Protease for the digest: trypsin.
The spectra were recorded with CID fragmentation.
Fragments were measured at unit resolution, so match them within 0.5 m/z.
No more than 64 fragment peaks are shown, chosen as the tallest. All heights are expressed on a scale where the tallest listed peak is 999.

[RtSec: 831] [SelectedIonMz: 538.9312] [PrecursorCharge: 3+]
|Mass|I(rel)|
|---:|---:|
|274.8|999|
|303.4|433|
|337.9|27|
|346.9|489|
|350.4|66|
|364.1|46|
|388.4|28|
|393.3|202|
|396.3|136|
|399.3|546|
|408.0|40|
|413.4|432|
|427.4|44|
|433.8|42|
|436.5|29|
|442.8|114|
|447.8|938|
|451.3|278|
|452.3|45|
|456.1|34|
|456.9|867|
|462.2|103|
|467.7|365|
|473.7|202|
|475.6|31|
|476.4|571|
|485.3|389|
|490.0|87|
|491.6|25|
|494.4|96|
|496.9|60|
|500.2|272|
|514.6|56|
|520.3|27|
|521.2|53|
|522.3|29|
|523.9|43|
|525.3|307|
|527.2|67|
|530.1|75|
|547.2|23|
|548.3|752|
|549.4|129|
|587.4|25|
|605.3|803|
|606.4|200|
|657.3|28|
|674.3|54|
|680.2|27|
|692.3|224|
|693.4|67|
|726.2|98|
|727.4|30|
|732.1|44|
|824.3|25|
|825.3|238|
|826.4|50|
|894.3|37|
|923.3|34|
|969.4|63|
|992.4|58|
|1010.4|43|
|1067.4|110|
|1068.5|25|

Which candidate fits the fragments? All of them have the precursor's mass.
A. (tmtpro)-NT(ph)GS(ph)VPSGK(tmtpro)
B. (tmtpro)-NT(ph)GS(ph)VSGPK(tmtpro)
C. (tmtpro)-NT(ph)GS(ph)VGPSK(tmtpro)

(tmtpro)-NT(ph)GS(ph)VSGPK(tmtpro), option B. How many b and y ions does each candidate match? 7 for A, 13 for B and 7 for C.

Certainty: 0.99
Peak assignments: 274.8 (y2++), 303.4 (y3++), 346.9 (y4++), 396.3 (y5++), 413.4 (b5-H3PO4++), 451.3 (y1+), 452.3 (y1+ M+1), 456.9 (b6-H3PO4++), 462.2 (b5++), 485.3 (b7-H3PO4++), 525.3 (b7-H2O++), 548.3 (y2+), 549.4 (y2+ M+1), 587.4 (y3-H2O+), 605.3 (y3+), 606.4 (y3+ M+1), 657.3 (b3+), 692.3 (y4+), 693.4 (y4+ M+1), 726.2 (b4-H3PO4+), 727.4 (b4-H3PO4+ M+1), 824.3 (b4+), 825.3 (b5-H3PO4+), 826.4 (b5-H3PO4+ M+1), 923.3 (b5+), 969.4 (b7-H3PO4+), 1010.4 (b6+), 1067.4 (b7+), 1068.5 (b7+ M+1)